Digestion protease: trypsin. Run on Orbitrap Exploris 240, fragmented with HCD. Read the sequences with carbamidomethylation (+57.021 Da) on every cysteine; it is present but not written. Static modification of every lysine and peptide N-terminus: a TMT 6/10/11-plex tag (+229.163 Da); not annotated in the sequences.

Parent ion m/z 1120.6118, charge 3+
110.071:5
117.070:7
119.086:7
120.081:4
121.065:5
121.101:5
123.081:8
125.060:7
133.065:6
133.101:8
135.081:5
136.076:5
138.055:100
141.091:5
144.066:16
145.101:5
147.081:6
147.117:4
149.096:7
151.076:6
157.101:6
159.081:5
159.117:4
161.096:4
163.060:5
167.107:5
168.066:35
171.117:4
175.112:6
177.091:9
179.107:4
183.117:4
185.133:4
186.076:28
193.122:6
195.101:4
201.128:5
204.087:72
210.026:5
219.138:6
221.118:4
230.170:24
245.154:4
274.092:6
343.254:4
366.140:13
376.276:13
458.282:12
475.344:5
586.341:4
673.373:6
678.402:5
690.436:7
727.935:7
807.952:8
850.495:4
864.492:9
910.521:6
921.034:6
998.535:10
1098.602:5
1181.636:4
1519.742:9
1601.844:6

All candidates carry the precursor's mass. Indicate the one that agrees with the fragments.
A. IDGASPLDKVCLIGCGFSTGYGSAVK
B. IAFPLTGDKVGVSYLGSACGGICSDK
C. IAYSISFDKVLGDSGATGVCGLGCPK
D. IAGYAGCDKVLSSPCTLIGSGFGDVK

The answer is A.

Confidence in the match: very strong
Marked peaks:
immonium F	120.081
immonium Y	136.076
tag ion	230.170
b1	343.254
y1	376.276
b2	458.282
y2	475.344
b4	586.341
b5	673.373
b9^2+	678.402
y5	690.436
b10^2+	727.935
b11^2+	807.952
b12^2+	864.492
y7	910.521
b13^2+	921.034
b8	998.535
y9	1098.602
y18^2+	1181.636
y13	1519.742